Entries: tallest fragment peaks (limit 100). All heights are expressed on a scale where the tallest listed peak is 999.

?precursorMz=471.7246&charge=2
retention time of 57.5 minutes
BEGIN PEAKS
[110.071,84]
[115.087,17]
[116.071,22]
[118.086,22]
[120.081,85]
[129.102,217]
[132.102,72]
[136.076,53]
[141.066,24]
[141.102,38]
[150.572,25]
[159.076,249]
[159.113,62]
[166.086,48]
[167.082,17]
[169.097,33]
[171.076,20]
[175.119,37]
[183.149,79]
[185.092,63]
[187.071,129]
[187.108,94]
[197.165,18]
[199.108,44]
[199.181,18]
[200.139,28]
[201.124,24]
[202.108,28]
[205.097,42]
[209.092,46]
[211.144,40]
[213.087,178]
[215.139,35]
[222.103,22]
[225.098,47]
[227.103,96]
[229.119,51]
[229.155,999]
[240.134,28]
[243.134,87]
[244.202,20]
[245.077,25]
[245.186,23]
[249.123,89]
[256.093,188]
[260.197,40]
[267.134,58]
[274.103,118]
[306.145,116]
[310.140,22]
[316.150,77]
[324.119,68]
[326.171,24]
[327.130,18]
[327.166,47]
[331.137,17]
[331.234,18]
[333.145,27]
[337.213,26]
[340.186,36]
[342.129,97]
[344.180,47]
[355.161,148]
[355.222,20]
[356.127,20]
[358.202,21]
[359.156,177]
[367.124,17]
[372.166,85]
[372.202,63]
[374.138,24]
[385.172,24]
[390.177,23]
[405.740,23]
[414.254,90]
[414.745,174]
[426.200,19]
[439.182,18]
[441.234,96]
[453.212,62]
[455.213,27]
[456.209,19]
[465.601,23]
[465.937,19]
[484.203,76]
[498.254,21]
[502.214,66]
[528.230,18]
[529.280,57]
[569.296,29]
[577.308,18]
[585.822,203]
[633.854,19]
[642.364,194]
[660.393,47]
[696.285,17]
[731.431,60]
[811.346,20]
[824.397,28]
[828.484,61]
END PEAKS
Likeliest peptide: DASVEPDPL, 99%
Chemical formula: C40H63N9O17
Error: +0.5 ppm
Share of listed intensity explained: 38%
Cleavages seen: 6 of 8
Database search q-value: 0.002
Protein's organism: Homo sapiens
Neutral mass: 941.435 Da
Residues whose order the peaks leave open: D1-A2, V4-E5
Fragment annotation: y2 (229.155), a2 (159.076), b3-18 (256.093), b4-18 (355.161), b2 (187.071), b3 (274.103), EPD internal (342.129), y4 (441.234), SVE internal (316.150), b5-18 (484.203), y1 (132.102), EPD-18 internal (324.119), b5 (502.214), y3 (344.180), y3-18 (326.171), PDP internal (310.140), b8 (811.346), EPDP internal (439.182), b7-18 (696.285)
Probable second peptide in the scan: LPASEIAKL, charge 2, m/z 471.29; its peaks: b2 (211.144), y2 (260.197), y3 (331.234), b5 (498.254), y6 (660.393), y7 (731.431), y8 (828.484)

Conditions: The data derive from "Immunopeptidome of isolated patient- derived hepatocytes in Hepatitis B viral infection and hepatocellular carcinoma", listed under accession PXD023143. Source organism: Homo sapiens. Experimental condition: extract: HLA-I bound peptides (immunoprecipitation). Sample preparation did not include digestion with a protease. Fragmentation was carried out by HCD, with Orbitrap Fusion Lumos as the instrument.